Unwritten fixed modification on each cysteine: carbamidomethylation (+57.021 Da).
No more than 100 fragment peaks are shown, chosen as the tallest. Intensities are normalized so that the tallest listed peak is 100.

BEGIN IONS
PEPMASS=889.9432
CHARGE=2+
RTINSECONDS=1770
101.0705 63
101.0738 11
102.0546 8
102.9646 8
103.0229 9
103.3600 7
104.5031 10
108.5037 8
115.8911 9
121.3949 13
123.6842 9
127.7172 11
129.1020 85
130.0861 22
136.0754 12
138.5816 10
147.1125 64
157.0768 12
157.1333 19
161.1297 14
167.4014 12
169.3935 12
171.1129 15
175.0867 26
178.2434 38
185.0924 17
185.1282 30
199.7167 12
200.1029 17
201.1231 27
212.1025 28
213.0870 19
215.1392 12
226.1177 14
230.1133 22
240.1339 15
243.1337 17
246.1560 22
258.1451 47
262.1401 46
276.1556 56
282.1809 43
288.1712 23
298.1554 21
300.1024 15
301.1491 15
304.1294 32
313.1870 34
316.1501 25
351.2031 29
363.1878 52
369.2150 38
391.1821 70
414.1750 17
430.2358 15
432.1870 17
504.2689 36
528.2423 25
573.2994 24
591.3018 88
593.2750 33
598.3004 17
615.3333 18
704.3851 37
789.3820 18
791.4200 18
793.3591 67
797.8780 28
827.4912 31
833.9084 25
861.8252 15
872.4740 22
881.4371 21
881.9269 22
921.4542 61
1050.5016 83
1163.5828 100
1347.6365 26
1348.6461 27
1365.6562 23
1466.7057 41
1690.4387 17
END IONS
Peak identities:
101.0705	imm. Q
102.0546	imm. E
129.1020	y1-18
130.0861	y1-17
147.1125	y1
157.1333	a2
185.1282	b2
262.1401	y2
301.1491	int. AQT
313.1870	b3
363.1878	y3
414.1750	int. QTW(+15.99)-18
432.1870	int. QTW(+15.99)
593.2750	y5
598.3004	b5-18
793.3591	y7
797.8780	y13(2+)
881.4371	p-17(2+)
921.4542	y8
1050.5016	y9
1163.5828	y10
1347.6365	y11-18
1348.6461	y11-18 M+1
1365.6562	y11
1466.7057	y12
Proposed peptides:
- LAQTW(+15.99)IEKAETETDK - moderate

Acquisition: This sample is of Prevotella intermedia ATCC 25611 = DSM 20706 origin. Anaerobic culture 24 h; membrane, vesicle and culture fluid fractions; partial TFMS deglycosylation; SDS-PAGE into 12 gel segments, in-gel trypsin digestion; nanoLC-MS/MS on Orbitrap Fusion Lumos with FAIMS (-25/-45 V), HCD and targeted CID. Experimental condition: strain: ATCC 25611; medium: brain-heart infusion and tryptic soy broth with hemin, vitamin K and cysteine; time: 24 h growth. Proteolytic enzyme: trypsin. Acquired on Orbitrap Fusion Lumos.